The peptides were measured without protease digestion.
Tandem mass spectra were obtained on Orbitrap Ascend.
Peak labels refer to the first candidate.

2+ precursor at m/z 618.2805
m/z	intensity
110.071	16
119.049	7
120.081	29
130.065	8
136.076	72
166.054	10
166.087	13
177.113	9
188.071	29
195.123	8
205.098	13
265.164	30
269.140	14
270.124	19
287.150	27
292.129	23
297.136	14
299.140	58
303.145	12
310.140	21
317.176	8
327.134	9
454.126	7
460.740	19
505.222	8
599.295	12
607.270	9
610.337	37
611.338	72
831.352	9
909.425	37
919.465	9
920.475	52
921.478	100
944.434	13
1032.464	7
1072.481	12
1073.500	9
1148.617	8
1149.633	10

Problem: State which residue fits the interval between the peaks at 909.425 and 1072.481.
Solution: Subtraction gives 163.056, which matches the residue mass of tyrosine (Y) (163.063).

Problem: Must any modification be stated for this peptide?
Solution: No, none to report.

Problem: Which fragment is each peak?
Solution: [(110.071, "H immonium"), (120.081, "F immonium"), (136.076, "Y immonium"), (205.098, "y1"), (292.129, "y2"), (299.140, "a2"), (327.134, "b2"), (505.222, "int FYHG"), (599.295, "y5"), (831.352, "b6"), (909.425, "y7"), (944.434, "b7"), (1072.481, "y8")]

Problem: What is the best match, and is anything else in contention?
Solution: YYFYHGLSW
Estimated probability: 99%

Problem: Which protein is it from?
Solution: N-alpha-acetyltransferase 10 (NAA10, P41227), residues 30 to 38.

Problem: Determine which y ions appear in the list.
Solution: y1, y2, y5, y7 and y8.

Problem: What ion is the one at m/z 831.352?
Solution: That peak, m/z 831.352, is b6: the first 6 residues (YYFYHG), charge 1+.

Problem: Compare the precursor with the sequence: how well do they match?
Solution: We calculate m/z 618.2796, so the error is +1.4 ppm.